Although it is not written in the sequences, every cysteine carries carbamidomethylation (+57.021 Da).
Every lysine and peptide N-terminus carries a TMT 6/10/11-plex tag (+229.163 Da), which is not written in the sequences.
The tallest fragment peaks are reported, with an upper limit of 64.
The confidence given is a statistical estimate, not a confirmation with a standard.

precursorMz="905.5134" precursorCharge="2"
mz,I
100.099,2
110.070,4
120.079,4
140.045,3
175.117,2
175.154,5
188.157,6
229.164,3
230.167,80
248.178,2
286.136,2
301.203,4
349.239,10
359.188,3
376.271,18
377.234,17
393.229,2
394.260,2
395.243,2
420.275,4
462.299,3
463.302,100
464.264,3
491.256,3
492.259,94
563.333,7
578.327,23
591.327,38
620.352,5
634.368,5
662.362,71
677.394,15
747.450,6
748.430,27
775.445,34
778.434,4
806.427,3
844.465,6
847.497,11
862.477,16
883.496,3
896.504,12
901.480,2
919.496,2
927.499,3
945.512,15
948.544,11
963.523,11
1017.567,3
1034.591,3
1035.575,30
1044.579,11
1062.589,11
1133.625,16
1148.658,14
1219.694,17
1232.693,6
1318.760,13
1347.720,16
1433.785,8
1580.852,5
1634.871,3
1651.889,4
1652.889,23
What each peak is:
120.08: imm(F)
230.17: tag ion
286.14: internal-DVA
349.24: a1
359.19: internal-STVA
376.27: y1
377.23: b1
463.30: y2
464.26: a2
492.26: b2
563.33: a3
578.33: y3
591.33: b3
634.37: a4
662.36: b4
677.39: y4
747.45: a5
748.43: y5
775.45: b5
844.47: b6-H2O
847.50: y6
862.48: b6
896.50: prec-H2O 2+
945.51: b7-H2O
948.54: y7
963.52: b7
1017.57: y8-H2O
1034.59: a8
1035.58: y8
1044.58: b8-H2O
1062.59: b8
1133.63: b9
1148.66: y9
1219.69: y10
1232.69: b10
1318.76: y11
1347.72: b11
1433.79: y12
ID: FDVAISTVAVDSK
Match confidence: 99%
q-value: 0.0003; Residues the ladder does not order: none

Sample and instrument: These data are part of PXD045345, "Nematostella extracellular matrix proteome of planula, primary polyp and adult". Source organism: Nematostella vectensis. Sample details: material: decellularized mesoglea (extracellular matrix). The protease used was trypsin. Spectra were acquired on Q Exactive.